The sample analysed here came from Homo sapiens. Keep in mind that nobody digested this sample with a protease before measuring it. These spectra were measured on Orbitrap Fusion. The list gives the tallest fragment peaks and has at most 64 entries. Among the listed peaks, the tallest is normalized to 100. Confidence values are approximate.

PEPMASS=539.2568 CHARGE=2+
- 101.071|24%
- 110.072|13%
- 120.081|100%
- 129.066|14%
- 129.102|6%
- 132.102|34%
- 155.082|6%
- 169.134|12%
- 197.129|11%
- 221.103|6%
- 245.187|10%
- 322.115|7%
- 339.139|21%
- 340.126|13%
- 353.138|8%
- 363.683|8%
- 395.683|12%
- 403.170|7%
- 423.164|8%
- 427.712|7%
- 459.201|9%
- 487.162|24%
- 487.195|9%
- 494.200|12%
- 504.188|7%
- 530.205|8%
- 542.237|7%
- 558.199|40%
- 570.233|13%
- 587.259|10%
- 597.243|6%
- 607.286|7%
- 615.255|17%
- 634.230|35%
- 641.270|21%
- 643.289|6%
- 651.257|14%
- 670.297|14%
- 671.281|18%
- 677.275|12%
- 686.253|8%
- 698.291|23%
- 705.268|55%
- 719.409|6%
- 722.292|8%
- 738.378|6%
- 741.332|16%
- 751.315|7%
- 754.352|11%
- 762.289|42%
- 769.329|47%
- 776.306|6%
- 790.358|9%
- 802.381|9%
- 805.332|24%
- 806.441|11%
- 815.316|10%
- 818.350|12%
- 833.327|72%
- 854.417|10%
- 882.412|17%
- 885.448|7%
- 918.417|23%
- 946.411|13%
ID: GAFSDHM[Oxidation]ALL (prob. 0.99)
Mods: oxidation on M7
Elemental formula: C47H72N12O15S
Monoisotopic mass: 1076.4961 Da
Bond coverage: 6 of 9
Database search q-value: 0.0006
Protein: 3'-5' RNA helicase YTHDC2 (YTHDC2, Q9H6S0)
Residues: 892-901
Precursor neutral mass: 1076.499 Da
Order not fixed by the main ion series: G1-A2, S4-H6
Labelled peaks: a2+ at 101.071; imm. H at 110.072; imm. F at 120.081; b2+ at 129.066; y1+ at 132.102; y2+ at 245.187; internal SDH-H2O at 322.115; internal SDH at 340.126; internal SDHM[Oxidation] at 487.162; internal FSDH at 487.195; a6+ at 587.259; b6-H2O+ at 597.243; b6+ at 615.255; b7-CH4SO+ at 698.291; y7-CH4SO+ at 738.378; b7+ at 762.289; b8-CH4SO+ at 769.329; y7+ at 802.381; a8+ at 805.332; b8-H2O+ at 815.316; b8+ at 833.327; b9-CH4SO+ at 882.412; y8-CH4SO+ at 885.448; a9+ at 918.417; b9+ at 946.411